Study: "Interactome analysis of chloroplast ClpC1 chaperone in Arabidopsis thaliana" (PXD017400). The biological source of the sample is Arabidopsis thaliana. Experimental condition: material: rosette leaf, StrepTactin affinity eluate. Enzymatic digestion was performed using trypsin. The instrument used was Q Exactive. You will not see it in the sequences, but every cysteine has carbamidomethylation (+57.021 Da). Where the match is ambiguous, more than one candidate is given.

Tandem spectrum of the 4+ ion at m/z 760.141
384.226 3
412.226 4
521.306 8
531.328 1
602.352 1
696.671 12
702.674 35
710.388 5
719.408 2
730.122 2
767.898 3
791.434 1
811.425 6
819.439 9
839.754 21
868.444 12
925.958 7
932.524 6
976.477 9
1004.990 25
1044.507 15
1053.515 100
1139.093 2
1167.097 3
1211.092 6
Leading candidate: VGGPPLPSGGLPGTDNSDQARDFSLALKDR
Confidence: 90%
Modifications: none
Theoretical neutral mass: 3036.5265 Da
Backbone bonds with an ion: 13 of 29
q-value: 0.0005
Measured neutral mass: 3036.535 Da
Stretches of unproven order: V1-L6, P7-S8, Q19-L25, L27-R30
Assignments:
- b6, 521.306
- y4, 531.328
- y5, 602.352
- y19^3, 702.674
- y12^2, 710.388
- y13^2, 767.898
- y14^2, 811.425
- b10, 819.439
- y24^3, 839.754
- y15^2, 868.444
- y16^2, 925.958
- b11, 932.524
- y17^2, 976.477
- y18^2, 1004.990
- y19-H2O^2, 1044.507
- y19^2, 1053.515
- y22^2, 1167.097